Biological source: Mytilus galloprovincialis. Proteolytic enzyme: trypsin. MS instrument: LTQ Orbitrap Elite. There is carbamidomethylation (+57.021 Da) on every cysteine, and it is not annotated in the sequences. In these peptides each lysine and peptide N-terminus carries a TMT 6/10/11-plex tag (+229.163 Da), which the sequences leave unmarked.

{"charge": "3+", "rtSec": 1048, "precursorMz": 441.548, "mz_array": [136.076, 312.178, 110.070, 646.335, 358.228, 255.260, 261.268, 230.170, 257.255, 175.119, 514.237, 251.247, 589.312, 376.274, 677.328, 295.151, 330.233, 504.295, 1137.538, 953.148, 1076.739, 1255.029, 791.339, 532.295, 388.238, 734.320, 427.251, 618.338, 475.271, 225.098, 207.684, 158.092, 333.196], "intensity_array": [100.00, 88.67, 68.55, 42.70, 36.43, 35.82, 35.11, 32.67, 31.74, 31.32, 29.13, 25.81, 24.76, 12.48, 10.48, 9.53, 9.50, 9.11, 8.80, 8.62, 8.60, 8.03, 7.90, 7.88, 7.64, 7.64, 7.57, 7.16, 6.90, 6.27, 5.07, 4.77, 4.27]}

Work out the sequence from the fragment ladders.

The uncharged mass of the precursor at m/z 441.548 (3+) is 1321.622 Da.

y series read C-terminus first; origin at water plus a proton (19.018):
y1 175.119: +156.101 = R
y2 312.178: +137.059 = H
y4 514.237: +202.059 = a gap that could be A + M, or D + S
y6 734.320: +220.083 = a gap that could be G + Y
y7 791.339: +57.019 = G
Last y ion to whole peptide (MH+): 531.29 = an unread stretch

b-ion ladder, read starting at the N-terminus, from a single proton (1.007):
b1 358.228: +357.221 = Q with the terminal +229.16
b3 532.295: +174.067 = maybe S + S
b4 589.312: +57.017 = G
b5 646.335: +57.023 = G

Joining the ladders at b 646.335 and y 514.237: 163.06 = Y

Partial sequence: Q(174.067 Da)GGY(202.059 Da)HR.

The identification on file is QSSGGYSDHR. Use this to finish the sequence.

The gap of 174.067 is SS, calculated 174.064.
The gap of 202.059 is SD, calculated 202.059.
The peptide's calculated mass is 1321.621 Da.

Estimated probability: 0.99
Fragment ions: imm Y = 136.076, y2+ = 312.178, imm H = 110.070, b5+ = 646.335, b1+ = 358.228, cleaved tag = 230.170, y1+ = 175.119, y4+ = 514.237, b4+ = 589.312, y2-NH3+ = 295.151, a1+ = 330.233, a3+ = 504.295, y7+ = 791.339, b3+ = 532.295, y6+ = 734.320, b2-H2O+ = 427.251, a5+ = 618.338, y1-NH3+ = 158.092